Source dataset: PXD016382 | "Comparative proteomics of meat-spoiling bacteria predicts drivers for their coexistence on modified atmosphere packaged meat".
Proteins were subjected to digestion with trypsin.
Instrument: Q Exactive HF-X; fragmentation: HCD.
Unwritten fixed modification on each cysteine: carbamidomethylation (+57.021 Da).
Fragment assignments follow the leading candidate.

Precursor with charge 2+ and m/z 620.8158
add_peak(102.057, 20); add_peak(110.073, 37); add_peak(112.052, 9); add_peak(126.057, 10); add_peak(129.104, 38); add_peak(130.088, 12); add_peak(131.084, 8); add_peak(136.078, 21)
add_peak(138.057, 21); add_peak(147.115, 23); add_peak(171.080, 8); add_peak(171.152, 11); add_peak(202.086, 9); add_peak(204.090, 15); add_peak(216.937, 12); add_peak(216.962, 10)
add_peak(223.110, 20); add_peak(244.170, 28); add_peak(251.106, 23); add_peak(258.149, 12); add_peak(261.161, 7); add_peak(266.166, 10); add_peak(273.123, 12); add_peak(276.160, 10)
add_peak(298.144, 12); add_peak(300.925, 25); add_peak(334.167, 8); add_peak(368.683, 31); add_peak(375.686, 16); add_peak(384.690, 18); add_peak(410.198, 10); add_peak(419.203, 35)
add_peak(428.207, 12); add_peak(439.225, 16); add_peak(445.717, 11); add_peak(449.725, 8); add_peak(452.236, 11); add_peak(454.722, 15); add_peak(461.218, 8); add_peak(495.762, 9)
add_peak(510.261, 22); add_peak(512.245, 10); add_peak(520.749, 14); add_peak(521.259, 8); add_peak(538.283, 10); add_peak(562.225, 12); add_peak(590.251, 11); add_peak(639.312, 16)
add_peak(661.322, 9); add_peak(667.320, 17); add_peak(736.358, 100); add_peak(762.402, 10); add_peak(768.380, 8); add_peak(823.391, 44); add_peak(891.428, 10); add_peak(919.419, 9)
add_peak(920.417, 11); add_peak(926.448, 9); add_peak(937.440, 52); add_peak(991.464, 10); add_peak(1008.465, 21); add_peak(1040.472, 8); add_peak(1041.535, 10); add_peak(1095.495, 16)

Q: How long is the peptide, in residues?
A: 10 amino acid residues.

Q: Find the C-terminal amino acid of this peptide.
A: Residue: lysine (K).

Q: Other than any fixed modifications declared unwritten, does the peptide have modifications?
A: No modification to report.

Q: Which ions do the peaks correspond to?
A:
147.115	y1
261.161	y2
762.402	y6
891.428	y7
495.762	y8^2
251.106	b2
129.104	y1-H2O
130.088	y1-NH3
223.110	a2
102.057	Imm-E
110.073	Imm-H
136.078	Imm-Y

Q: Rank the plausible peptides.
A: SYVEHLNHNK
P(correct): 0.99

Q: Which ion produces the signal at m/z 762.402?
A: You are looking at y6 at m/z 762.402, which corresponds to the last 6 residues (HLNHNK), charge 1+.

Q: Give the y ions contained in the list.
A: y1, y2, y6, y7 and y8.

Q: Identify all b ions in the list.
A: b2.